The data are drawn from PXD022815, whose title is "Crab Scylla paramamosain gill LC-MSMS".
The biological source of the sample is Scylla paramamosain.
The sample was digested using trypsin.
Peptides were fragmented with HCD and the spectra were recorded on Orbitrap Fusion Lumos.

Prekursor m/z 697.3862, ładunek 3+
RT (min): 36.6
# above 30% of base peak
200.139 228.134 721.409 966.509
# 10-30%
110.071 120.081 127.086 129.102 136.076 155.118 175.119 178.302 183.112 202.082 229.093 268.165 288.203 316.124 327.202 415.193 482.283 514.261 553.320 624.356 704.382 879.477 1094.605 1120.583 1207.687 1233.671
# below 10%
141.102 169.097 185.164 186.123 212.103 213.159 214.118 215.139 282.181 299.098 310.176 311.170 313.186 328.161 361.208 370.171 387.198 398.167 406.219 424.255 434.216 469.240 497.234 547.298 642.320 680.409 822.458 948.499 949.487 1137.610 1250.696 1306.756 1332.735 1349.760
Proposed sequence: NLVSNNVVLK(carb)SGTPAAGHLR 0.90
Modifications: carbamylation on K10 | Formula: C89H152N30O28 | Monoisotopic mass: 2089.1392 Da | Share of listed intensity explained: 71% | Cleavages seen: 15 of 19 | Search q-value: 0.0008 | From protein: Peroxinectin (O3P69_008672, A0AAW0SLS0) | Species: Scylla paramamosain | Observed mass: 2089.137 Da
Marked peaks: 200.139 a2, 721.409 y7, 966.509 y10, 228.134 b2, 175.119 y1, 879.477 y9, 415.193 int(VSNN), 316.124 int(SNN), 202.082 int(SN), 327.202 b3, 110.071 imm(H), 553.320 y5, 624.356 y6, 1120.583 y11-NH3, 1233.671 y12-NH3, 704.382 y7-NH3, 229.093 int(NN), 288.203 y2, 482.283 y4, 141.102 int(PA-CO), 328.161 int(NNV), 1250.696 y12, 214.118 int(NV), 1332.735 y13-NH3, 185.164 int(LV-CO), 948.499 y10-H2O, 361.208 y7++, 434.216 int(PAAGH), 186.123 int(NV-CO), 822.458 y8, 169.097 int(PA), 949.487 y10-NH3, 213.159 int(LV), 313.186 int(NVV), 310.176 b3-NH3, 1137.610 y11, 547.298 int(PAAGHL), 1349.760 y13, 642.320 b6